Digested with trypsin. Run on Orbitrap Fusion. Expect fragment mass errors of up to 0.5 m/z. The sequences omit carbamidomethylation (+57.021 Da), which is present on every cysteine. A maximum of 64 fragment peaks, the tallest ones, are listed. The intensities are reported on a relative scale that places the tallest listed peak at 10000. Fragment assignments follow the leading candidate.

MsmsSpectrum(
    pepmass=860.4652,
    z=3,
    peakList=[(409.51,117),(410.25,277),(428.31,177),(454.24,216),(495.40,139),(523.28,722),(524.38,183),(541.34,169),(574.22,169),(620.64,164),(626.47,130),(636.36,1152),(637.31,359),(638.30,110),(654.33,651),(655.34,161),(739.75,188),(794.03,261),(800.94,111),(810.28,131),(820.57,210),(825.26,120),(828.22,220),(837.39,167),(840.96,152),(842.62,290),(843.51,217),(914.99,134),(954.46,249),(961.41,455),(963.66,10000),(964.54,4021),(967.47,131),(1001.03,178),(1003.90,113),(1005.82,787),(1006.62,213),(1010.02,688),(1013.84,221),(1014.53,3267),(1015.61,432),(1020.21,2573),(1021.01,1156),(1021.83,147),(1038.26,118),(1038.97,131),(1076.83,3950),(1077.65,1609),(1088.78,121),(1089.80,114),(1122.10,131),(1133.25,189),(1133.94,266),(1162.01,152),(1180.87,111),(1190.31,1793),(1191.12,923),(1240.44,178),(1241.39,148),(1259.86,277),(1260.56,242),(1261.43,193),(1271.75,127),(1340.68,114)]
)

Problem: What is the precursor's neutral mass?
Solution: Subtract 1.00728 from the m/z and multiply the result by 3: 2578.374 Da.

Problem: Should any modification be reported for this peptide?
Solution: The answer is no.

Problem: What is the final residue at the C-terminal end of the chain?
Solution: Arginine (R)

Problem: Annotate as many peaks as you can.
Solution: 963.66 = y20++, 1076.83 = y22++, 1020.21 = y21++, 1190.31 = y25++, 636.36 = b7-H2O+, 523.28 = b6-H2O+, 654.33 = b7+, 637.31 = b7-H2O+ 13C, 410.25 = b5-H2O+, 794.03 = y25+++, 828.22 = y17++, 820.57 = b9-H2O+, 524.38 = b6-H2O+ 13C, 655.34 = b7+ 13C

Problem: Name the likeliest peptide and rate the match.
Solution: TVGGILLPSSAQSKPQGGEVVAVGDGR [0.99]

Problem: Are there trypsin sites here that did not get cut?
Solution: No, none.

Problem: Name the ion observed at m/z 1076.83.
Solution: Identity of m/z 1076.83: y22++ - the last 22 residues (LLPSSAQSKPQGGEVVAVGDGR), charge 2+.

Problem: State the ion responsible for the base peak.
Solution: The peak at m/z 963.66 is y20++: the last 20 residues (PSSAQSKPQGGEVVAVGDGR), charge 2+.

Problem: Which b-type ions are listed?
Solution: b7.